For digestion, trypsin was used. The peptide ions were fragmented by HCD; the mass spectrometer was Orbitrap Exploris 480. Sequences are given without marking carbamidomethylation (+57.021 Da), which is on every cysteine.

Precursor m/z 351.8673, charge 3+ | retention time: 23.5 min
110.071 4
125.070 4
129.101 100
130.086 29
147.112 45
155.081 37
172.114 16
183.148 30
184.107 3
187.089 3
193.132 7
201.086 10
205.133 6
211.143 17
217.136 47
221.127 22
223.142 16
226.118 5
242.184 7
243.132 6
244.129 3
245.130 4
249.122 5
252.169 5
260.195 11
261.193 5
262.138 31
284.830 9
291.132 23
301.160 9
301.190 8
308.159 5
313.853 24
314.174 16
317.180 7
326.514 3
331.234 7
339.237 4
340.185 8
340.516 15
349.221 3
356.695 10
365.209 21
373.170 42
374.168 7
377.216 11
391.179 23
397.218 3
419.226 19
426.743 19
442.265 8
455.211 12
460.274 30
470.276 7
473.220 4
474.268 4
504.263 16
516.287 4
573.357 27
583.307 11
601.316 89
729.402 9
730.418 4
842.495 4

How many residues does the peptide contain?
Length: 9 residues.

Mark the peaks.
129.101 → y1-H2O
130.086 → y1-NH3
147.112 → y1
184.107 → a2
187.089 → y3-H2O^2
244.129 → y2-H2O
262.138 → y2
301.160 → y5^2
308.159 → b3-NH3
313.853 → y8^3
339.237 → internal PLK
340.185 → internal PLE
356.695 → y6-NH3^2
365.209 → y6^2
373.170 → y3-H2O
391.179 → y3
455.211 → internal PLED
470.276 → y8^2
504.263 → y4
583.307 → y5-H2O
601.316 → y5
842.495 → y7

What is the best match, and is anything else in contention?
NPLKPLEDK
Match probability: 99%
Other candidates: none